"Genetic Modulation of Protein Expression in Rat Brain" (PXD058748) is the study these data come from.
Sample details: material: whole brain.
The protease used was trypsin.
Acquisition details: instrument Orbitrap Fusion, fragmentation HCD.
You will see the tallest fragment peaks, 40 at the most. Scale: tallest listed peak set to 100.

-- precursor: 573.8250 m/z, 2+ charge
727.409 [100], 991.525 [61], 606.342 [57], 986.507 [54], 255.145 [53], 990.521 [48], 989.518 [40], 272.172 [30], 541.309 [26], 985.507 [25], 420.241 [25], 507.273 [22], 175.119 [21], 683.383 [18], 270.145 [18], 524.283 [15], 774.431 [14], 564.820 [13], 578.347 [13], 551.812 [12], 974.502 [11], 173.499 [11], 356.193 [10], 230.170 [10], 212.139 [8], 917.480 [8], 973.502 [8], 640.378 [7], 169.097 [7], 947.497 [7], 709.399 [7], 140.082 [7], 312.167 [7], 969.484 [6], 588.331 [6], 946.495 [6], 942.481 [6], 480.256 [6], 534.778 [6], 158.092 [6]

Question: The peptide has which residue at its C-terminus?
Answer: Arginine, R.

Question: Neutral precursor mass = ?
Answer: 1145.635 Da, from (m/z − 1.00728) × 2.

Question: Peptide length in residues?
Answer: Number of residues: 8.

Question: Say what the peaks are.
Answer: 175.119 (y1) | 272.172 (y2) | 541.309 (y5) | 640.378 (y6) | 727.409 (y7) | 420.241 (b1) | 507.273 (b2) | 606.342 (b3) | 774.431 (b5) | 158.092 (y1-NH3) | 255.145 (y2-NH3) | 356.193 (y3-NH3) | 524.283 (y5-NH3) | 709.399 (y7-H2O) | 588.331 (b3-H2O) | 578.347 (a3) | 564.820 (prec-H2O²⁺) | 169.097 (PA internal) | 270.145 (PAT internal)

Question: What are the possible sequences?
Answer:
1) (tmtpro)-DSVPATPR (prob. 99%)

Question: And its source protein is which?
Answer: Isoaspartyl peptidase/L-asparaginase (Asrgl1, Q8VI04), residues 12 to 19.

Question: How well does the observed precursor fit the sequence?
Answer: Expected m/z 573.8255; deviation -0.9 ppm.

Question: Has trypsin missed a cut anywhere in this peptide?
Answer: None present.